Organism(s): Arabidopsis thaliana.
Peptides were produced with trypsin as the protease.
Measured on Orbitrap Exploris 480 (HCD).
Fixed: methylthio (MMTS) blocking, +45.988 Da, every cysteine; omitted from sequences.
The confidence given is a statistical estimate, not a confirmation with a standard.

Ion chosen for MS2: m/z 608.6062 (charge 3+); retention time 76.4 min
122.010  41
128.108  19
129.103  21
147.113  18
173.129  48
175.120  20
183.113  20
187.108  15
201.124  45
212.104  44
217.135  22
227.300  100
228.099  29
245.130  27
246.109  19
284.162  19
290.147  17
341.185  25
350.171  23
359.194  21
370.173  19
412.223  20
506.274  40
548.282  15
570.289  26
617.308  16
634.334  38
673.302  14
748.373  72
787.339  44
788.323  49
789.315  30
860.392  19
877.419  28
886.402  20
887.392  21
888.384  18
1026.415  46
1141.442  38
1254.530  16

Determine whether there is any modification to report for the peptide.
No modifications to list.

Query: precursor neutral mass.
Take the m/z, subtract 1.00728, multiply what remains by 3, and you get 1822.797 Da.

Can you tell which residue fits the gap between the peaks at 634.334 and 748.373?
Gap 114.039: asparagine (N), residue mass 114.043.

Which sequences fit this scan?
VTTGPNLDCENQRPFS [99%]

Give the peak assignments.
a2 173.129; b2-18 183.113; b2 201.124; PN internal 212.104; y4-17(2+) 245.130; b3-18 284.162; b4-18 341.185; y3 350.171; b4 359.194; TGPN internal 370.173; y4 506.274; b6 570.289; y5-17 617.308; y5 634.334; y6 748.373; y7-17 860.392; y7 877.419; y8 1026.415; y9 1141.442; y10 1254.530

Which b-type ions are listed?
b2, b4 and b6.

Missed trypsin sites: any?
No.

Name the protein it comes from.
Glycoside hydrolase family 19 catalytic domain-containing protein (At4g01700, A0A654FL20), residues 265 to 280; it is shared, with other genes numbering 2.